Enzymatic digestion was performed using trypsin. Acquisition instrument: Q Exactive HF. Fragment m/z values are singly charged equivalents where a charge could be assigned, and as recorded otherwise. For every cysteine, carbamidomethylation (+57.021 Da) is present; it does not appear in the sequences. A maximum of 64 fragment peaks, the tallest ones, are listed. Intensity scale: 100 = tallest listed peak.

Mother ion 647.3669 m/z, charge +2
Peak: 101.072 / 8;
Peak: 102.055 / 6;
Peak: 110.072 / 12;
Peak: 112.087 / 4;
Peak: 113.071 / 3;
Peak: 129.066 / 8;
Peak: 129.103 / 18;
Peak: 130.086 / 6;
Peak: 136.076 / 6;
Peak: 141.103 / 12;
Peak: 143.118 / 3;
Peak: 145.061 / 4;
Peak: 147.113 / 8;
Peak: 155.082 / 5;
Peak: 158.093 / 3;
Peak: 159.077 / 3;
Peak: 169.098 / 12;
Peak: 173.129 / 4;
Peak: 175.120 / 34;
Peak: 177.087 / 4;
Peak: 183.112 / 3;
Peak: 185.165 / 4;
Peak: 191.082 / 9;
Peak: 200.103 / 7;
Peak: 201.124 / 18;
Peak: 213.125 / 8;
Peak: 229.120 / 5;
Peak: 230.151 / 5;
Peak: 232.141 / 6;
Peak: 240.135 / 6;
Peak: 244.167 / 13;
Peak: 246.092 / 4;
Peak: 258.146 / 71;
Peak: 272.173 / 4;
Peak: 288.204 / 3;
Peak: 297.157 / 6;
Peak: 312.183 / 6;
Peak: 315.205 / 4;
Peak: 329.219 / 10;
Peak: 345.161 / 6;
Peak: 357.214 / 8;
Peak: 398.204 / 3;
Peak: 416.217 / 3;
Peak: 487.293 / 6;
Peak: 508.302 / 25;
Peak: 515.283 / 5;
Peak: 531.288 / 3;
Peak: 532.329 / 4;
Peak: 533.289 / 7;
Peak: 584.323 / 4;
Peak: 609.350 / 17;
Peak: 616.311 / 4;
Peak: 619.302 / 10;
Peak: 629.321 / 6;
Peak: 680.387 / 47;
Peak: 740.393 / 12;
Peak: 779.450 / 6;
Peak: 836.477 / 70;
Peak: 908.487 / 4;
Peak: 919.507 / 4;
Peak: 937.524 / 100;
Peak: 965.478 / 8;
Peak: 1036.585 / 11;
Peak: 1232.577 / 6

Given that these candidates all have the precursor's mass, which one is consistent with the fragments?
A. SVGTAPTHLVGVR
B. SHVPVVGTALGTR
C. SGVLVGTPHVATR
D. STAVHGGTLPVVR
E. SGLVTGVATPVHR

Option E. Counting the matched b and y ions gives 2 for A, 1 for B, 5 for C, 1 for D and 13 for E.

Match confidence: confident, 99%
Assignments: 937.524 y9, 258.146 b3, 836.477 y8, 680.387 y6, 175.120 y1, 508.302 y4, 201.124 internal VT, 609.350 y5, 110.072 imm(H), 1036.585 y10, 329.219 a4, 357.214 b4, 779.450 y7, 240.135 b3-H2O, 312.183 y2, 230.151 a3, 515.283 b6, 173.129 internal VT-CO, 112.087 imm(R-NH3), 145.061 b2, 919.507 y9-H2O, 183.112 internal VT-H2O, 158.093 y1-NH3, 159.077 internal TG